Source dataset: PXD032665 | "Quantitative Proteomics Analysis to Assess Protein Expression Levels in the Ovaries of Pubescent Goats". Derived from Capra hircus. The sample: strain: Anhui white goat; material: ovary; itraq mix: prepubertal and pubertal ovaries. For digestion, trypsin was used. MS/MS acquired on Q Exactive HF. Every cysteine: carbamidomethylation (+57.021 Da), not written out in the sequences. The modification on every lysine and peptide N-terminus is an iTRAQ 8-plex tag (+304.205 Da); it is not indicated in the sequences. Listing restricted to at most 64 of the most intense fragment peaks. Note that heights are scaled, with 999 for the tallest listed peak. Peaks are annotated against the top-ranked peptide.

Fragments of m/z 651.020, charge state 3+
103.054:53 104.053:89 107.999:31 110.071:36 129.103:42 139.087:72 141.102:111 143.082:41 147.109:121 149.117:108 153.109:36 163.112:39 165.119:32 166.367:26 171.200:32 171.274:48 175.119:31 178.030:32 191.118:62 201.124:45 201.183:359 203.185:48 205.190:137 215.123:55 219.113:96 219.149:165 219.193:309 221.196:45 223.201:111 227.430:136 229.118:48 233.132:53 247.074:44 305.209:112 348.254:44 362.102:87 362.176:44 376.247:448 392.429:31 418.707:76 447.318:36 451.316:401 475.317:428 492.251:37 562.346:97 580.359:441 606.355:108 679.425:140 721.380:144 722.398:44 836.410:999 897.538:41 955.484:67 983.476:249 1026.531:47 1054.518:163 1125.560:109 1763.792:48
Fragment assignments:
  104.053 imm M
  143.082 AA internal
  191.118 FA-CO internal
  201.124 VE-CO internal
  219.113 FA internal
  229.118 VE internal
  247.074 MD internal
  305.209 cleaved tag
  348.254 a1
  362.102 MDD internal
  376.247 b1
  447.318 a2
  451.316 y1
  475.317 b2
  562.346 y2-H2O
  580.359 y2
  606.355 b3
  679.425 y3
  721.380 b4
  836.410 b5
  897.538 y5
  955.484 a6
  983.476 b6
  1054.518 b7
  1125.560 b8
First choice: AVMDDFAAFVEK
Probability: 0.99
Chemical formula: C75[13C]14H139N19[15N]2O25S
Matched intensity: 64%
Cleavages seen: 11 of 11
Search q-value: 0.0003
Source protein: Albumin (ALB, P02768)
Protein positions: 570-581
Species: Homo sapiens